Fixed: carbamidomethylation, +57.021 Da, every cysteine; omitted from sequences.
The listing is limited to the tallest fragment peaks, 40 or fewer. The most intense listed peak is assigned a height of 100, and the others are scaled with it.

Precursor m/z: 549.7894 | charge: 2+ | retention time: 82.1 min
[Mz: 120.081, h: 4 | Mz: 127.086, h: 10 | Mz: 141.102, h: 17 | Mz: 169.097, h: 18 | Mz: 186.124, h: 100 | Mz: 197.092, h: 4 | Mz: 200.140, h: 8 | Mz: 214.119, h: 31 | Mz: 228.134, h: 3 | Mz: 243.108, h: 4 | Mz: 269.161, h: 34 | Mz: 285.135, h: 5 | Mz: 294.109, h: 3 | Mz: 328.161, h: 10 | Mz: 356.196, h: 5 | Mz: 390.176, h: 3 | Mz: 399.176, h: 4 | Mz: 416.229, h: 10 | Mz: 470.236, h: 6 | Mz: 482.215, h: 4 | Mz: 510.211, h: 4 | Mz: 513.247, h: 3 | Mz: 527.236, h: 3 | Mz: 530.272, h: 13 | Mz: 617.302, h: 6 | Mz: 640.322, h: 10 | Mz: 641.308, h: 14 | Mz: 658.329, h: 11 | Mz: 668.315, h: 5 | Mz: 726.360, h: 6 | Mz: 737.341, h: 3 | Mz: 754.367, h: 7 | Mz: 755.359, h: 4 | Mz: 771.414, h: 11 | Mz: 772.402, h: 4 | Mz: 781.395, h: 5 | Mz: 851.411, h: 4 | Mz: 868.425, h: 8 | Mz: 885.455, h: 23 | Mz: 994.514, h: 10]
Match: NVNIQNFHI - 0.99
Chemical formula: C49H75N15O14
Theoretical neutral mass: 1097.5618 Da
Share of listed intensity explained: 72%
Bond coverage: 6 of 8
Protein match: Alpha-actinin-1 (ACTN1, P12814)
Protein positions: 163-171
Fragment annotation:
[Mz: 120.081, h: 4, ion: F immonium | Mz: 127.086, h: 10, ion: unassigned | Mz: 141.102, h: 17, ion: unassigned | Mz: 169.097, h: 18, ion: unassigned | Mz: 186.124, h: 100, ion: a2 | Mz: 197.092, h: 4, ion: b2-17 | Mz: 200.140, h: 8, ion: internal NI-28 | Mz: 214.119, h: 31, ion: b2 | Mz: 228.134, h: 3, ion: internal NI | Mz: 243.108, h: 4, ion: internal QN | Mz: 269.161, h: 34, ion: y2 | Mz: 285.135, h: 5, ion: internal FH | Mz: 294.109, h: 3, ion: unassigned | Mz: 328.161, h: 10, ion: b3 | Mz: 356.196, h: 5, ion: unassigned | Mz: 390.176, h: 3, ion: internal QNF | Mz: 399.176, h: 4, ion: internal NFH | Mz: 416.229, h: 10, ion: y3 | Mz: 470.236, h: 6, ion: internal NIQN | Mz: 482.215, h: 4, ion: unassigned | Mz: 510.211, h: 4, ion: unassigned | Mz: 513.247, h: 3, ion: y4-17 | Mz: 527.236, h: 3, ion: internal QNFH | Mz: 530.272, h: 13, ion: y4 | Mz: 617.302, h: 6, ion: unassigned | Mz: 640.322, h: 10, ion: unassigned | Mz: 641.308, h: 14, ion: y5-17 | Mz: 658.329, h: 11, ion: y5 | Mz: 668.315, h: 5, ion: unassigned | Mz: 726.360, h: 6, ion: unassigned | Mz: 737.341, h: 3, ion: unassigned | Mz: 754.367, h: 7, ion: unassigned | Mz: 755.359, h: 4, ion: unassigned | Mz: 771.414, h: 11, ion: y6 | Mz: 772.402, h: 4, ion: unassigned | Mz: 781.395, h: 5, ion: unassigned | Mz: 851.411, h: 4, ion: unassigned | Mz: 868.425, h: 8, ion: y7-17 | Mz: 885.455, h: 23, ion: y7 | Mz: 994.514, h: 10, ion: unassigned]

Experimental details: In terms of species, the sample is from Homo sapiens. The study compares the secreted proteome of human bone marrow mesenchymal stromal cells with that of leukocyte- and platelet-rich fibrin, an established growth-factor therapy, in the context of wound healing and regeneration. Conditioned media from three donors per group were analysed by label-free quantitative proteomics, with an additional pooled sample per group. Experimental condition: material: L-PRF conditioned medium; extract: conditioned medium, 3 kDa ultrafiltration. Digestion of the proteins employed trypsin. Precursors were fragmented using HCD; instrument: LTQ Orbitrap Elite.